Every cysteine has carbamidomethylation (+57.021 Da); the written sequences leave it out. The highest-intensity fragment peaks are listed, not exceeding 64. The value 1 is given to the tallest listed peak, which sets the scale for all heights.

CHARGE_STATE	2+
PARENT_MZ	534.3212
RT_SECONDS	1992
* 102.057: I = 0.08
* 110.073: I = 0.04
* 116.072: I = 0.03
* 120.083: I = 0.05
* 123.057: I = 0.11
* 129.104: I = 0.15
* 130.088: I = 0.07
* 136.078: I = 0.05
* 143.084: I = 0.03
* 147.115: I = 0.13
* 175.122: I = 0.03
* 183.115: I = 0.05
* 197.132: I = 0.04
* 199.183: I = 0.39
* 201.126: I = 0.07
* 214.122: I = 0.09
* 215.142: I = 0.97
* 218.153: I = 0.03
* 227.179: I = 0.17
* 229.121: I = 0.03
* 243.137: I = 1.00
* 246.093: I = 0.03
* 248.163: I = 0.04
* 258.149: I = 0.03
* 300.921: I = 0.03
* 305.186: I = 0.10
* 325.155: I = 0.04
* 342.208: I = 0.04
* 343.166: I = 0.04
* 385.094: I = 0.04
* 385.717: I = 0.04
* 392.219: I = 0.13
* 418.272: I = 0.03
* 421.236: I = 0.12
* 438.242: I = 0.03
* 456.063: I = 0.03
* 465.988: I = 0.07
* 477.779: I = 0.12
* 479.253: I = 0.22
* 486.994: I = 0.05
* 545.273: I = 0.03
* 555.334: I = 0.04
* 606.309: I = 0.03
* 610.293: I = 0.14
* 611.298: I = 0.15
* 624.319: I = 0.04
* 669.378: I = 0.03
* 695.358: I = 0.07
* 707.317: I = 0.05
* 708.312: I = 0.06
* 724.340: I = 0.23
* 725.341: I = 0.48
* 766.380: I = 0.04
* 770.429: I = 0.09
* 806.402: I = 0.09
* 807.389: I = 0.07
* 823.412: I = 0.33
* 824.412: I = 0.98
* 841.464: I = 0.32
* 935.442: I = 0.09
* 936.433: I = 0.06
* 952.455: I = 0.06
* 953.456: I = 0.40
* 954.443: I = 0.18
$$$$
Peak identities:
  199.18 a(2)
  841.46 y(8)
  227.18 b(2)
  129.10 y(1)-H2O
  147.12 y(1)
  477.78 y(9)^2+
  421.24 y(8)^2+
  770.43 y(7)
  130.09 y(1)-NH3
  201.13 y(2)-NH3
  555.33 y(5)
  385.72 y(7)^2+
  110.07 imm. H
  669.38 y(6)
  418.27 y(4)
  218.15 y(2)
Interpretation: ILATNHSLAK - 99%
Elemental formula: C47H82N14O14
Bond coverage: 8 of 9
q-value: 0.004
Protein match: P-type Ca(2+) transporter (RAK27_10050, A0AAW9K9P9)
Location: 472-481
Taxon: Carnobacterium maltaromaticum
Measured neutral mass: 1066.628 Da
Termini: one end was not made by the enzyme
Order not fixed by the main ion series: S7-L8

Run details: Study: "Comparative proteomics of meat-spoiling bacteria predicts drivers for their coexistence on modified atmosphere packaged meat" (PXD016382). Sample details: material: bacterial cells; medium: meat simulation medium; time: exponential growth phase. Peptides were produced with trypsin as the protease. The instrument was Q Exactive HF-X, and the fragmentation method was HCD.